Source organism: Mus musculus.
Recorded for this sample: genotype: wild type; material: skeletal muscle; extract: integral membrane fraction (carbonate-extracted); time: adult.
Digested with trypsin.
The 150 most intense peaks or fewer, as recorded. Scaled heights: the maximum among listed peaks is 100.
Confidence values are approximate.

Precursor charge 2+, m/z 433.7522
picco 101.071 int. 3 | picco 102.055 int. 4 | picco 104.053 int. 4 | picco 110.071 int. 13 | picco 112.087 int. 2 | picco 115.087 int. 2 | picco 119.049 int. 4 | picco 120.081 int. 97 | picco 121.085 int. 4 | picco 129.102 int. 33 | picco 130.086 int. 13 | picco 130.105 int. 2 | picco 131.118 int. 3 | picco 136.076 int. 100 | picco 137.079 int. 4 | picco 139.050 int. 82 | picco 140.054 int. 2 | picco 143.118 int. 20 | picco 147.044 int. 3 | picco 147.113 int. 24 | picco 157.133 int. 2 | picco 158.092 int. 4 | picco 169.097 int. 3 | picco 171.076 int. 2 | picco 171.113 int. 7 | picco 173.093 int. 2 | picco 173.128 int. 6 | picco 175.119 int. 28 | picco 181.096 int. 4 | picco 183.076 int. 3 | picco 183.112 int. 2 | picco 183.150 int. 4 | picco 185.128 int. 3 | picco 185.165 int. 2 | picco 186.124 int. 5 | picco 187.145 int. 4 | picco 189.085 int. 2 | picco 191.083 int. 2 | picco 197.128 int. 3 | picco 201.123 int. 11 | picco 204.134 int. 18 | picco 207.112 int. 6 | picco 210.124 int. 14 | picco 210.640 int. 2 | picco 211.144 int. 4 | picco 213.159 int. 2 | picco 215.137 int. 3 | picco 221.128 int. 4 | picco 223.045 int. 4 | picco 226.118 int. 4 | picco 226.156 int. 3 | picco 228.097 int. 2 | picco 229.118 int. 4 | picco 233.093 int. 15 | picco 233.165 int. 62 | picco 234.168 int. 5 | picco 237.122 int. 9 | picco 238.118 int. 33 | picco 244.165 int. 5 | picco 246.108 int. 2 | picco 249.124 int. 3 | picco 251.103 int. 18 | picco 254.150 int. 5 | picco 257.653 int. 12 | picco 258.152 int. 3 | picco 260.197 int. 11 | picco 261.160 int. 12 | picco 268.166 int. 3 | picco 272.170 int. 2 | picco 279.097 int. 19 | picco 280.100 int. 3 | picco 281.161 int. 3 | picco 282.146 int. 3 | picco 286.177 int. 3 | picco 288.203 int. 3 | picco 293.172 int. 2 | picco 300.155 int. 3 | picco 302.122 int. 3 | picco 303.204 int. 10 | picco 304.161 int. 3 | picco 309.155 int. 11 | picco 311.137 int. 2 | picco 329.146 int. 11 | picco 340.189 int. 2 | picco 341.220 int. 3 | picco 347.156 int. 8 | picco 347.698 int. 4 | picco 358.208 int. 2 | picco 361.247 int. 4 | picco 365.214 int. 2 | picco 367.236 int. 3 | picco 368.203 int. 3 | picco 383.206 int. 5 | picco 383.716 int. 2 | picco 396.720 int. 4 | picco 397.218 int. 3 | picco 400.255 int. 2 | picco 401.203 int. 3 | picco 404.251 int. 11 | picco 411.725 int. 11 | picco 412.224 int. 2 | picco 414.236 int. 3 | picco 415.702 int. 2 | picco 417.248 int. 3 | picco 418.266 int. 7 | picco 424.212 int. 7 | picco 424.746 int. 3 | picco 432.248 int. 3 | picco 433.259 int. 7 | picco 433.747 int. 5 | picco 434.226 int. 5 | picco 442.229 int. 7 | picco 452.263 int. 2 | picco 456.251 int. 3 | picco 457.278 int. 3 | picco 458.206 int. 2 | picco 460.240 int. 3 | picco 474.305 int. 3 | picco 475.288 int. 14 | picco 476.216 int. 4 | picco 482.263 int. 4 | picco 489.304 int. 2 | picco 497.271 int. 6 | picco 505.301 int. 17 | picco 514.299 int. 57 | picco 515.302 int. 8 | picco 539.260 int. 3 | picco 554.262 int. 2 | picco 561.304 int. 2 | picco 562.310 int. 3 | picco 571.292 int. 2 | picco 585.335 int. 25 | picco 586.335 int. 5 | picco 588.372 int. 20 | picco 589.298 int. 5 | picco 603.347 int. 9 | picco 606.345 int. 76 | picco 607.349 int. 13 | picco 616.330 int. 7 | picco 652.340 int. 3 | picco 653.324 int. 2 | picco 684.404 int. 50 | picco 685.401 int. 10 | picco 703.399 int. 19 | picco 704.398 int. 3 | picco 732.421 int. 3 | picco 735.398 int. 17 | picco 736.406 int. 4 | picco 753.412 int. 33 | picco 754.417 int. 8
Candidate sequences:
#1 LFTSGTIK [99%]
Modifications: none | Precursor error: -1.2 ppm | Intensity explained: 33% | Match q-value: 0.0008 | From protein: 1-acyl-sn-glycerol-3-phosphate acyltransferase beta (Agpat2, Q8K3K7) | Observed mass: 865.490 Da | Residues the ladder does not order: none
What each peak is: 120.081: Imm-F, 606.345: y6, 233.165: a2, 129.102: y1-H2O, 753.412: y7, 147.113: y1, 505.301: y5, 735.398: y7-H2O, 607.349: y6 M+1, 130.086: y1-NH3, 261.160: b2, 260.197: y2, 201.123: y4-NH3++, 754.417: y7 M+1, 347.156: internal TSGT, 418.266: y4, 234.168: a2 M+1, 589.298: b6-H2O, 121.085: Imm-F M+1, 361.247: y3, 736.406: y7-H2O M+1, 424.746: precursor-H2O++, 368.203: y7-H2O++, 400.255: y4-H2O, 246.108: internal TSG, 130.105: y1-H2O M+1, 228.097: internal TSG-H2O